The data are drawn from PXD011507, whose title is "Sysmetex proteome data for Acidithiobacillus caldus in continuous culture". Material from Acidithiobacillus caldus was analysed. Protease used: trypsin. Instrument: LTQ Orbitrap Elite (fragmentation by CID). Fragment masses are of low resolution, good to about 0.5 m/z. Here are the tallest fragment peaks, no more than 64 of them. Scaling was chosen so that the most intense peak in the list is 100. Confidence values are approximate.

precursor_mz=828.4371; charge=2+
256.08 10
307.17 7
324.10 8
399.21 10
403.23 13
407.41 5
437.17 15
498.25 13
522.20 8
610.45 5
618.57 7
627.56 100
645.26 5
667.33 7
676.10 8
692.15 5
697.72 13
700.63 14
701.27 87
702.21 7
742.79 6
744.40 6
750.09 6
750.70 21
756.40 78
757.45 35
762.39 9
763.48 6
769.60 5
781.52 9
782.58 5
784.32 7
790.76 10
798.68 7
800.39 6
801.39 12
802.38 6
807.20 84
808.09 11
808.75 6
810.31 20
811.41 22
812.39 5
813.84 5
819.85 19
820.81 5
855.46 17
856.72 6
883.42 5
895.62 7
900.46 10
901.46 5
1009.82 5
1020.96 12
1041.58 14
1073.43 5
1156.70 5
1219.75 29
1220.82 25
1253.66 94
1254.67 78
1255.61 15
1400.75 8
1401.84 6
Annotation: b2 = 256.08, b3 = 403.23, y3 = 407.41, y4 = 522.20, y10^2 = 627.56, y11^2 = 701.27, y12^2 = 750.70, y6 = 756.40, y6+i = 757.45, b6-NH3 = 784.32, b6 = 801.39, b6+i = 802.38, y7 = 855.46, b7-NH3 = 883.42, b7 = 900.46, b7+i = 901.46, y8 = 1041.58, y9 = 1156.70, y10 = 1253.66, y10+i = 1254.67, y11 = 1400.75, y11+i = 1401.84
Call: (+43.01)-LVFPDWVPHDFLK, probability 0.75; else anything else, probability 0.25